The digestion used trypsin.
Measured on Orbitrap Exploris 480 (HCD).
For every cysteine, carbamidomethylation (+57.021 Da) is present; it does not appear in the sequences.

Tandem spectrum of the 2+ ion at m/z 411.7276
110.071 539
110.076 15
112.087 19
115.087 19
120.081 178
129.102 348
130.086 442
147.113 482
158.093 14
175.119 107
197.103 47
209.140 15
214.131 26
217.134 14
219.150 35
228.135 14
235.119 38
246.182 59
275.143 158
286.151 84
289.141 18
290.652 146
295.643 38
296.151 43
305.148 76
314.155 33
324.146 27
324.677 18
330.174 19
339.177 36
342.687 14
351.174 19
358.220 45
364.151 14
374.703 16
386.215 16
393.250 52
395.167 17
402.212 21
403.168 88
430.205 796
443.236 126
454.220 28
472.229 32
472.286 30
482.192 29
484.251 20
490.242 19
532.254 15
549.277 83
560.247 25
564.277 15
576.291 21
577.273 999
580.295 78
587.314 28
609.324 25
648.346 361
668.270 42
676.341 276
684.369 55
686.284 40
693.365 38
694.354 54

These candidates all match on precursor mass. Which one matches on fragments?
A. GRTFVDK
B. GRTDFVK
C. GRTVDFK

Candidate B.

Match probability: 85%
Fragment assignments: {"112.087": "imm. R-NH3", "120.081": "imm. F", "129.102": "y1-H2O", "130.086": "y1-NH3", "147.113": "y1", "197.103": "b2-NH3", "214.131": "b2", "246.182": "y2", "289.141": "b5²⁺", "364.151": "int TDF", "374.703": "y6-NH3²⁺", "393.250": "y3", "402.212": "a4", "430.205": "b4", "549.277": "a5", "560.247": "b5-NH3", "577.273": "b5", "609.324": "y5", "648.346": "a6", "676.341": "b6"}